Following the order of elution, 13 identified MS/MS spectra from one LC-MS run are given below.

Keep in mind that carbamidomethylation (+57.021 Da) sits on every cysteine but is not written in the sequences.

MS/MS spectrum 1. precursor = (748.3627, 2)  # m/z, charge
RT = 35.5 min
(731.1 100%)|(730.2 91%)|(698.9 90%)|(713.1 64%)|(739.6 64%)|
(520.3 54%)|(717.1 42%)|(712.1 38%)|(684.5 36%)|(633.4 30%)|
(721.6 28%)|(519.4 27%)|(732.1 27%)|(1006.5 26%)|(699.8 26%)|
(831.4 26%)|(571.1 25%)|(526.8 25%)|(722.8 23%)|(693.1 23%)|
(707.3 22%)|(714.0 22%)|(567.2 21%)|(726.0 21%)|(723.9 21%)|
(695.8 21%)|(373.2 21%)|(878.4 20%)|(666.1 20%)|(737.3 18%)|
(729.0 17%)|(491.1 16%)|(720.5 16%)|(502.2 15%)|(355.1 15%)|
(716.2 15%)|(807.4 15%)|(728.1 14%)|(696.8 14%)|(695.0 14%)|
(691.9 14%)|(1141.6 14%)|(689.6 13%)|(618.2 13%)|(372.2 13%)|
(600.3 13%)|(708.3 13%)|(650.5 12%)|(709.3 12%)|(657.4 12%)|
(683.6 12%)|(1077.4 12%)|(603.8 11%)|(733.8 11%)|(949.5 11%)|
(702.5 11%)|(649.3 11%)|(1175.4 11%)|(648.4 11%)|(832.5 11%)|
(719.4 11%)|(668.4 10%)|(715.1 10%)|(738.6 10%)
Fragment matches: {"y7": 807.4, "y8": 878.4, "y9": 949.5, "y10": 1006.5, "y11": 1077.4, "b7-H2O": 600.3, "a6": 519.4, "b7 or y13++": 618.2, "prec-H2O++": 739.6}
Peptide call: FIGTAGAANSTM(ox)NPK
Match confidence: highly likely, 90%
Runners-up: none found
Elemental formula: C63H102N18O22S
Bonds covered: 5 of 14
Precursor neutral mass: 1494.711 Da

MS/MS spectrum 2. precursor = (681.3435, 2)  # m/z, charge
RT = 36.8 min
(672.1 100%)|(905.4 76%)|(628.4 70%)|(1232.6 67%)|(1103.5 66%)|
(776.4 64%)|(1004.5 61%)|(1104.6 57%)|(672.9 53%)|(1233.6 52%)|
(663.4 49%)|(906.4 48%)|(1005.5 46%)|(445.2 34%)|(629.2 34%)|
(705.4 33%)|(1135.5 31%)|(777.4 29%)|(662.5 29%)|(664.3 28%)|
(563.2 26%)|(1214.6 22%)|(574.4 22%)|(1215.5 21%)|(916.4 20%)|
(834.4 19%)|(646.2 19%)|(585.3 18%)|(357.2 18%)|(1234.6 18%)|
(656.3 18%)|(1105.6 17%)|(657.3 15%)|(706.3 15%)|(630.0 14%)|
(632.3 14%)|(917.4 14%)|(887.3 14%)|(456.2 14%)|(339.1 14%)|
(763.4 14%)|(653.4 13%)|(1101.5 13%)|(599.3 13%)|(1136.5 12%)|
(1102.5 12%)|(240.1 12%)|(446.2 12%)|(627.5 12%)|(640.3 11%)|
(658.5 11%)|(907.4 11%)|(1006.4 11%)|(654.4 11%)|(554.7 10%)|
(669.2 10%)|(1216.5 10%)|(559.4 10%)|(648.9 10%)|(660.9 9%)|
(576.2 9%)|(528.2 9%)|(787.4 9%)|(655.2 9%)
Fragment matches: {"y5": 563.2, "y6": 662.5, "y7": 763.4, "y8": 834.4, "y11": 1135.5, "b5": 528.2, "b6": 599.3, "prec-H2O++": 672.1, "y11 isotope": 1136.5}
Peptide call: LLDGEATVGETEK
Match confidence: highly likely, 85%
Runners-up: KEVVNSENDISK [less likely, 5%]
Elemental formula: C57H96N14O24
Bonds covered: 5 of 12
Precursor neutral mass: 1360.672 Da

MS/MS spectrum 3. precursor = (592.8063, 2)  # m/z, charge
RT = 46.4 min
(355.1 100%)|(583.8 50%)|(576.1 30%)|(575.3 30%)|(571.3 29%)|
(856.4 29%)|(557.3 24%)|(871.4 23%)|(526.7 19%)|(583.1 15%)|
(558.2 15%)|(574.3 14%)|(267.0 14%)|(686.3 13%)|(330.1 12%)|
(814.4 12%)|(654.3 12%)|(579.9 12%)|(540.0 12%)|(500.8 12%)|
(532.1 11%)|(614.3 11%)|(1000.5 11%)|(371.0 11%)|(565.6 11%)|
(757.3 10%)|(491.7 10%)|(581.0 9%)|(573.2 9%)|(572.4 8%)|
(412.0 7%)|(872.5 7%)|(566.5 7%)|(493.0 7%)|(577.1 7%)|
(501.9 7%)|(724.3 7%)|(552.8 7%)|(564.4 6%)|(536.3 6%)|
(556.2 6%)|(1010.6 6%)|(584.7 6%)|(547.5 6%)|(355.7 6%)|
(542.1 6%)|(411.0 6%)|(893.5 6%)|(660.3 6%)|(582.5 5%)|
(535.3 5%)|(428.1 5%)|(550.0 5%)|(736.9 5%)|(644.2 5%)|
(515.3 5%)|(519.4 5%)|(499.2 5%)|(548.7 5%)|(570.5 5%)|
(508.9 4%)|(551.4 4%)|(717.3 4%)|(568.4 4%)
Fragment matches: {"y4": 571.3, "y5": 686.3, "y6": 757.3, "y7": 814.4, "y8": 871.4, "y9": 1000.5, "y9++": 500.8, "y10++": 536.3, "b4": 371.0, "b5": 428.1, "b6": 499.2, "b7": 614.3, "y9-H2O++": 491.7, "prec-H2O++": 583.8, "y4 isotope": 572.4, "y8 isotope": 872.5}
Peptide call: IAEGGADPWLR
Match confidence: almost certain, 99%
Runners-up: none found
Elemental formula: C53H81N15O16
Bonds covered: 7 of 10
Precursor neutral mass: 1183.598 Da

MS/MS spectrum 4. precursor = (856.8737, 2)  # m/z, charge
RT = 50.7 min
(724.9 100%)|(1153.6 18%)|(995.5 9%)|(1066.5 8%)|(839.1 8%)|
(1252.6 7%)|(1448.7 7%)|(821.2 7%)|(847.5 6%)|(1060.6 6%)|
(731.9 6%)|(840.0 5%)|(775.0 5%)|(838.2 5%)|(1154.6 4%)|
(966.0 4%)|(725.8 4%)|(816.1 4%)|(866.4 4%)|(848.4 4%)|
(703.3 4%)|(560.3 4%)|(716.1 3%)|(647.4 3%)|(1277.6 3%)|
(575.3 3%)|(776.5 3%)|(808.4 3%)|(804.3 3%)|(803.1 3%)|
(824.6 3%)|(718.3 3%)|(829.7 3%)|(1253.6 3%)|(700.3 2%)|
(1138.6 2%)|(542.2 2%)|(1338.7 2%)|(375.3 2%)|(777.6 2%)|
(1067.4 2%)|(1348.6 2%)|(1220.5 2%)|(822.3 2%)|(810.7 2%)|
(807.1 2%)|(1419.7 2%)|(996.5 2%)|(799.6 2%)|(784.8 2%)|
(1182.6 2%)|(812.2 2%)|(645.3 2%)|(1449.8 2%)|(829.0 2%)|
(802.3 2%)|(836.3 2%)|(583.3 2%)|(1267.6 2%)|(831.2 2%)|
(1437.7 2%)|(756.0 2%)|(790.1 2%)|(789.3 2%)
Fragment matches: {"y5": 645.3, "y6": 776.5, "y10": 1060.6, "y11": 1220.5, "y12": 1277.6, "y13": 1348.6, "y14++": 731.9}
Peptide call: SYNAGCGGGLMTYAYK
Match confidence: highly likely, 90%
Runners-up: none found
Elemental formula: C74H109N19O24S2
Bonds covered: 7 of 15
Precursor neutral mass: 1711.733 Da

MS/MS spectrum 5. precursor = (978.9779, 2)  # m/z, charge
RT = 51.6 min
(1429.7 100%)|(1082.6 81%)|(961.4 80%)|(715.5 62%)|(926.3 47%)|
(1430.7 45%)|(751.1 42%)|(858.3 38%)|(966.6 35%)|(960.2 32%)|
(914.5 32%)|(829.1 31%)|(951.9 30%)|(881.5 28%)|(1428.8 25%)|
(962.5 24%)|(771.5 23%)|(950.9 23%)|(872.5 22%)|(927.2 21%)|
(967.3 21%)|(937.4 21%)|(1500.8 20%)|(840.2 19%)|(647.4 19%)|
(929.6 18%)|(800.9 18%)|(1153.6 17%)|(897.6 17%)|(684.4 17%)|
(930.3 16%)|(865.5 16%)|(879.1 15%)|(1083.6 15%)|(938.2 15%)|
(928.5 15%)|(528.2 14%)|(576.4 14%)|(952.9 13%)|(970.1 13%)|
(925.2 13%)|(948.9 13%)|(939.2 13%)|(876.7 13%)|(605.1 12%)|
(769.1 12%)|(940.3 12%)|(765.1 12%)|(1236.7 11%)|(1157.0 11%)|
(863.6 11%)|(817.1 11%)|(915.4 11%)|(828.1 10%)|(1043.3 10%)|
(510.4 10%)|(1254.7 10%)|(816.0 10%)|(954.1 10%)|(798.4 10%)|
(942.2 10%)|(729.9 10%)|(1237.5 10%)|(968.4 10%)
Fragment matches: {"y5": 576.4, "y6": 647.4, "y9": 914.5, "y14": 1429.7, "y14++": 715.5, "y15": 1500.8, "y15++": 751.1, "y17++": 858.3, "b5": 528.2, "b9": 928.5, "b10": 1043.3, "b5-H2O": 510.4, "a7": 684.4, "a8": 771.5, "prec-H2O++": 970.1, "y9 isotope": 915.4, "y14 isotope": 1430.7}
Peptide call: ELDVAPSSEDGPIASTVNR
Match confidence: highly likely, 90%
Runners-up: none found
Elemental formula: C81H133N23O33
Bonds covered: 7 of 18
Precursor neutral mass: 1955.941 Da

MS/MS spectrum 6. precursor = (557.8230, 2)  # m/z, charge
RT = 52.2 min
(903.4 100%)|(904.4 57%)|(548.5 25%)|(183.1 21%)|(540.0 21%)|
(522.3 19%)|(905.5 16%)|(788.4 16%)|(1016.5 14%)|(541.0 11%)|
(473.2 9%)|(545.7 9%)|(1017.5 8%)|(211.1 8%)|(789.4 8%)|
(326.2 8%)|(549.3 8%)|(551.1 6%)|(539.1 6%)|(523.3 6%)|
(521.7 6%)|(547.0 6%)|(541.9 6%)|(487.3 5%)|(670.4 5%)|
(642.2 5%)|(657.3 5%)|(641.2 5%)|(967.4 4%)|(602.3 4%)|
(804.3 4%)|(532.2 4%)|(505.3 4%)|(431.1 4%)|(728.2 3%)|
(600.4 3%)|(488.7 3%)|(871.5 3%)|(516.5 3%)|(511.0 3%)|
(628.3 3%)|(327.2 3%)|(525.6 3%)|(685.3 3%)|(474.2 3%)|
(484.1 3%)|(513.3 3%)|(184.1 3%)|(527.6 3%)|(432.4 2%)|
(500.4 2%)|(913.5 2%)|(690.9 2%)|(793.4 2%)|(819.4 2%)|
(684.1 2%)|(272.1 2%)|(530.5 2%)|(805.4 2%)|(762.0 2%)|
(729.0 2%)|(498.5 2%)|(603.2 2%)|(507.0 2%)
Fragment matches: {"y5": 487.3, "y11++": 522.3, "b7": 628.3, "b8": 685.3, "y10-NH3": 913.5}
Peptide call: ALAMAGIGVVGR
Match confidence: highly likely, 85%
Runners-up: none found
Elemental formula: C48H87N15O13S
Bonds covered: 3 of 11
Precursor neutral mass: 1113.631 Da

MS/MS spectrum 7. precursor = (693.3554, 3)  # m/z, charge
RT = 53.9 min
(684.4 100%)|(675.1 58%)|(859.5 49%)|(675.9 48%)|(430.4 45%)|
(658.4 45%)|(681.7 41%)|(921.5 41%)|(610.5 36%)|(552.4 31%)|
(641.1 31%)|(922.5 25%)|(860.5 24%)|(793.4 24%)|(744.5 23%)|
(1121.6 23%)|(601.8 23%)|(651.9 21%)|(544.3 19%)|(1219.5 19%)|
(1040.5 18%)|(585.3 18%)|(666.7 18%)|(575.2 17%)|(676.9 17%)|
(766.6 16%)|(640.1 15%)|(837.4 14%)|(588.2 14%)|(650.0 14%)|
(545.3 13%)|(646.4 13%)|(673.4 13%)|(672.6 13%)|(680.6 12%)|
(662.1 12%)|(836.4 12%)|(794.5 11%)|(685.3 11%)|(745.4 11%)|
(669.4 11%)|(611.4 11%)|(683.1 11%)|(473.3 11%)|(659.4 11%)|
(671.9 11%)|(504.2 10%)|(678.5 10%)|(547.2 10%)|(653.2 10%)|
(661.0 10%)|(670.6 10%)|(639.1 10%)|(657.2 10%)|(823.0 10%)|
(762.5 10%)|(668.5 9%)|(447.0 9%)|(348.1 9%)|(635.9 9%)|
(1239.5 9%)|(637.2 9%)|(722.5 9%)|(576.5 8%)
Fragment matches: {"y4": 473.3, "y5": 544.3, "y7": 762.5, "y8": 859.5, "y8++": 430.4, "y14++": 766.6, "y15++": 823.0, "b5": 547.2, "b6": 675.1, "b11": 1219.5, "b11++": 610.5, "y6-H2O": 673.4, "y7-H2O": 744.5, "b6-NH3 or b12++": 658.4, "y7-H2O isotope": 745.4, "y8 isotope": 860.5}
Peptide call: FSAQIKDEEGNPAFAIVNK
Match confidence: highly likely, 90%
Runners-up: none found
Elemental formula: C93H144N24O30
Bonds covered: 7 of 18
Precursor neutral mass: 2077.044 Da

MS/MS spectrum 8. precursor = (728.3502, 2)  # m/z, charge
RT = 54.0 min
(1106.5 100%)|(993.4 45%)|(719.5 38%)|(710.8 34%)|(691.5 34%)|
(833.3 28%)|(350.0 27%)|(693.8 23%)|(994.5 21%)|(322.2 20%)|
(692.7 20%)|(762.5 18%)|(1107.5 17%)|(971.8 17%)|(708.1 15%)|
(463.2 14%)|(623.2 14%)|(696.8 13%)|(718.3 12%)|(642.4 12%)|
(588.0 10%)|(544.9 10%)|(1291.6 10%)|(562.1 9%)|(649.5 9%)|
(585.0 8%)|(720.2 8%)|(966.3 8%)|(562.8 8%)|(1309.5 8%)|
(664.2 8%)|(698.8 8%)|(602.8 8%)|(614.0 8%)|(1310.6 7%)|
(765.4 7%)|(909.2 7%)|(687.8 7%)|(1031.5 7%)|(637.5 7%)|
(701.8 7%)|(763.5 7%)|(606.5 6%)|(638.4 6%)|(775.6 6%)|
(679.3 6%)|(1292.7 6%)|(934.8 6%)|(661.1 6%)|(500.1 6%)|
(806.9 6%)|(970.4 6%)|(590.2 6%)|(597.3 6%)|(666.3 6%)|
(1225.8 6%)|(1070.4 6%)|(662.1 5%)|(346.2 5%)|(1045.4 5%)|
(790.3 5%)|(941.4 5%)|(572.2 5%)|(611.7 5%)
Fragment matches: {"y5": 590.2, "y6": 691.5, "y6++": 346.2, "y7": 762.5, "y8": 833.3, "y9": 993.4, "y10": 1106.5, "b2": 350.0, "b3": 463.2, "b4": 623.2, "b6": 765.4, "b11": 1309.5, "y10-H2O++": 544.9, "b11-H2O": 1291.6, "a2": 322.2, "a5": 666.3, "a8": 966.3, "prec-H2O++": 719.5, "y7 isotope": 763.5, "y10 isotope": 1107.5, "b11 isotope": 1310.6}
Peptide call: YWLCAATQDSIK
Match confidence: almost certain, 99%
Runners-up: none found
Elemental formula: C65H98N16O20S
Bonds covered: 7 of 11
Precursor neutral mass: 1454.686 Da

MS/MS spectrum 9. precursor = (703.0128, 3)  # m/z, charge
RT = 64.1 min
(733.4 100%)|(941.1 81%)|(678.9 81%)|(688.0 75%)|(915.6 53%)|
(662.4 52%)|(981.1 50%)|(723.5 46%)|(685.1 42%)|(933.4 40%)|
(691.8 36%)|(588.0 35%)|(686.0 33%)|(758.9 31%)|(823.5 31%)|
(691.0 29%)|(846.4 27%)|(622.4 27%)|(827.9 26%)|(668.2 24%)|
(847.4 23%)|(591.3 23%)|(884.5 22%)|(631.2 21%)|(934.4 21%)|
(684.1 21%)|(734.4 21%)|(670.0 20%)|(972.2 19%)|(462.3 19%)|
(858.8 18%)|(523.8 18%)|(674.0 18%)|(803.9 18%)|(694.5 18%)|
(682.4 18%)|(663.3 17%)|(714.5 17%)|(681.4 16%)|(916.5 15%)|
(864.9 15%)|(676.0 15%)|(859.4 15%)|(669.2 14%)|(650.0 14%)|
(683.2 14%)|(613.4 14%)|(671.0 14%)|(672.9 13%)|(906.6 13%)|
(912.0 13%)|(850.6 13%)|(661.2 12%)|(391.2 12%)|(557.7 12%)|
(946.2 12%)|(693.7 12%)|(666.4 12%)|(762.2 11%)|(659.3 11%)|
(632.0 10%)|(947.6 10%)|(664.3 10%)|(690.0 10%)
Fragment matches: {"y3": 391.2, "y4": 462.3, "y5": 591.3, "y6": 662.4, "y7": 733.4, "y8": 846.4, "y15++": 803.9, "b9++": 523.8, "b11++": 631.2, "b12++": 688.0, "b13++": 723.5, "b14++": 758.9, "b15++": 823.5, "b17++": 915.6, "b18++": 981.1, "b12-H2O++": 678.9, "y11++ or b10++": 588.0, "b8 or y9": 933.4, "y6 isotope": 663.3, "y7 isotope": 734.4}
Peptide call: NKEEESSELQSLAAEALMK
Match confidence: almost certain, 99%
Runners-up: none found
Elemental formula: C87H147N23O35S
Bonds covered: 10 of 18
Precursor neutral mass: 2106.017 Da

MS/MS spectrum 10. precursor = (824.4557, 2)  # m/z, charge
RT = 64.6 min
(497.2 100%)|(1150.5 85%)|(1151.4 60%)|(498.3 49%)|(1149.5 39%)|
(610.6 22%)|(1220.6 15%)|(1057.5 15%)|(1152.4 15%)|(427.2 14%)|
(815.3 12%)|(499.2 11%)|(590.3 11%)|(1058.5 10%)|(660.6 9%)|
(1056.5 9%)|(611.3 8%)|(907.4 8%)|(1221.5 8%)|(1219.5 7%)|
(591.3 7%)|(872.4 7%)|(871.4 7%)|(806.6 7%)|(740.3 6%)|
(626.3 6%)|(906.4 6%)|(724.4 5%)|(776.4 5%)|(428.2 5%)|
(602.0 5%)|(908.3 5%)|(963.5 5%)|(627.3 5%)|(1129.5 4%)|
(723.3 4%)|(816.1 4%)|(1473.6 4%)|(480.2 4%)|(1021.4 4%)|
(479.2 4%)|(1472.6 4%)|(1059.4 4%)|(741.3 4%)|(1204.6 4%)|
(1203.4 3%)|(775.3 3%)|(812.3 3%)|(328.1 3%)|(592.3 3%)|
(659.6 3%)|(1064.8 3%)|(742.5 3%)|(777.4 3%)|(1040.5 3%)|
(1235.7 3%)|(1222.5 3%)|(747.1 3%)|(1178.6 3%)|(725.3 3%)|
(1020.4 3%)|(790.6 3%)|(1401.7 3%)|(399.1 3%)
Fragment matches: {"y9": 963.5, "y10": 1064.8, "y12": 1178.6, "y12++": 590.3, "y13": 1235.7, "b13": 1204.6, "b16": 1473.6, "y4-NH3": 427.2, "b9-H2O": 724.4, "b10-H2O": 871.4, "prec-H2O++": 815.3, "y4-NH3 isotope": 428.2, "b9-H2O isotope": 725.3}
Peptide call: VVDVGGGTGFTTLGIVR
Match confidence: highly likely, 90%
Runners-up: none found
Elemental formula: C73H122N20O23
Bonds covered: 6 of 16
Precursor neutral mass: 1646.897 Da

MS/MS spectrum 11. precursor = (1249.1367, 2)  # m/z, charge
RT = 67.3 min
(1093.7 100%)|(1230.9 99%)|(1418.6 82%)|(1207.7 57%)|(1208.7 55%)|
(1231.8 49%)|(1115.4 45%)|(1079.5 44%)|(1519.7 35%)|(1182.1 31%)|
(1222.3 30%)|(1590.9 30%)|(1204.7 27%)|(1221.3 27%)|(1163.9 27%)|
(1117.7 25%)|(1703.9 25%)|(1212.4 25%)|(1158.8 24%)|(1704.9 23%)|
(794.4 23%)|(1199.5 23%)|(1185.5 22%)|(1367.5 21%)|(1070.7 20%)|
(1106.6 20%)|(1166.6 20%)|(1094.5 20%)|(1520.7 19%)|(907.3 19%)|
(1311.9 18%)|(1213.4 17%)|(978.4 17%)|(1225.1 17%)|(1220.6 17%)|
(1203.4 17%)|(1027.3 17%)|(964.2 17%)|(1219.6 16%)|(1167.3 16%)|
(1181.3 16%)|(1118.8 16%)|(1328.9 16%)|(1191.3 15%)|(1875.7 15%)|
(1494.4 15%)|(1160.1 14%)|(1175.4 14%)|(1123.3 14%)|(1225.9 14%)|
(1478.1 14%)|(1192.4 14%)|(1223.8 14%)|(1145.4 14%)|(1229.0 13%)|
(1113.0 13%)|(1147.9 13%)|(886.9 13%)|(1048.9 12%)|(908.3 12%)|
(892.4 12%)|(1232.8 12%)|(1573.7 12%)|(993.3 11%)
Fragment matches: {"y8": 892.4, "y10": 1093.7, "y13": 1418.6, "y14": 1519.7, "y15": 1590.9, "y16": 1703.9, "y23++": 1220.6, "b8": 794.4, "b9": 907.3, "b10": 978.4, "b11": 1079.5, "b9 isotope": 908.3, "y10 isotope": 1094.5, "y14 isotope": 1520.7, "y16 isotope": 1704.9}
Peptide call: GHNDVVTAIATPIDNSPFIVSSSR
Match confidence: highly likely, 90%
Runners-up: none found
Elemental formula: C108H173N31O37
Bonds covered: 7 of 23
Precursor neutral mass: 2496.259 Da

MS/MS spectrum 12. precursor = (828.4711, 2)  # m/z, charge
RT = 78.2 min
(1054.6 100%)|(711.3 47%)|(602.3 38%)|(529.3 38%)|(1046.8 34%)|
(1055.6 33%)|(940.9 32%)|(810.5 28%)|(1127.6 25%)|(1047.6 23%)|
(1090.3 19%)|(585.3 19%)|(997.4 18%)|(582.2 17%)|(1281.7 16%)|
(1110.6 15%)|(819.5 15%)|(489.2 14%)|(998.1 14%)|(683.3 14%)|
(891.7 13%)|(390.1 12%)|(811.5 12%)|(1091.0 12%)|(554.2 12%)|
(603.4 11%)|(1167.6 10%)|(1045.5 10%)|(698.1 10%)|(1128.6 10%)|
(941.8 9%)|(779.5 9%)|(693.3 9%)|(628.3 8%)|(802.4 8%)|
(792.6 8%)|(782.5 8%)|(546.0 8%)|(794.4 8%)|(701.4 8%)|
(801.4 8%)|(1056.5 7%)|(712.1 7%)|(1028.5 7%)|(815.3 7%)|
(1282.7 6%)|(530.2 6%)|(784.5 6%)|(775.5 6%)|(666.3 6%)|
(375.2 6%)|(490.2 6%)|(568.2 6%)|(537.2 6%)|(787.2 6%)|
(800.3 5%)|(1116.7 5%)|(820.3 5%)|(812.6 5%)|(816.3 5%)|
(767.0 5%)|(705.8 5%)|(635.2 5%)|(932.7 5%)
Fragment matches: {"y5": 529.3, "y6": 628.3, "y10": 1054.6, "y11": 1167.6, "y12": 1281.7, "y13++": 698.1, "b3": 375.2, "b4": 489.2, "b5": 602.3, "b9": 1028.5, "b10": 1127.6, "b5-NH3": 585.3, "b10-NH3": 1110.6, "prec-H2O++": 819.5, "b4 isotope": 490.2, "y5 isotope": 530.2, "b5 isotope": 603.4, "y10 isotope": 1055.6, "b10 isotope": 1128.6, "y12 isotope": 1282.7}
Peptide call: NFLNLPSEIVPATLK
Match confidence: highly likely, 90%
Runners-up: none found
Elemental formula: C77H126N18O22
Bonds covered: 6 of 14
Precursor neutral mass: 1654.928 Da

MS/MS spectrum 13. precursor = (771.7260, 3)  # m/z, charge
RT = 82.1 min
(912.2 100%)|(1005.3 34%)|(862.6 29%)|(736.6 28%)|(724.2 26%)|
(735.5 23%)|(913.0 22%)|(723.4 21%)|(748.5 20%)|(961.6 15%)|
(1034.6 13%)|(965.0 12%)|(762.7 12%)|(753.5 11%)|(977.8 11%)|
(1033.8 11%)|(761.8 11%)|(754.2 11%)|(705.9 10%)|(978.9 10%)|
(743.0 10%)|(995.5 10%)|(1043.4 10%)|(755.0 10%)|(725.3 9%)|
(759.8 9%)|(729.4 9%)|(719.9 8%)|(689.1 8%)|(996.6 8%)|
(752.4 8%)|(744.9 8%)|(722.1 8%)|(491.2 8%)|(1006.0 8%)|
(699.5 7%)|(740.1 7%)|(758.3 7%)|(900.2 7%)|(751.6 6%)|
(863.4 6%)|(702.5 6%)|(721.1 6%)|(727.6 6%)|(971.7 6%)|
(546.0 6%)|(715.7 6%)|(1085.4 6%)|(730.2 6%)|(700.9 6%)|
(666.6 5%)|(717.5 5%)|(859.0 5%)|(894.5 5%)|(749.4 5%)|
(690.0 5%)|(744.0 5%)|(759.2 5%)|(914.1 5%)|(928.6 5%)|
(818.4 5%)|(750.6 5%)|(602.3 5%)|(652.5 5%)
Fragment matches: {"y8": 863.4, "y10++": 546.0, "y13++": 748.5, "y15++": 862.6, "y16++": 912.2, "y17++": 961.6, "y18++": 1005.3, "b5": 491.2, "b8": 818.4, "b18++": 965.0}
Peptide call: GSCSVVDLYELVQHAGNVLPR
Match confidence: almost certain, 99%
Runners-up: none found
Elemental formula: C100H161N29O32S
Bonds covered: 8 of 20
Precursor neutral mass: 2312.156 Da

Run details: Protein digestion was performed with trypsin. Precursors were fragmented using CID. Fragments were measured at unit resolution, so match them within 0.5 m/z.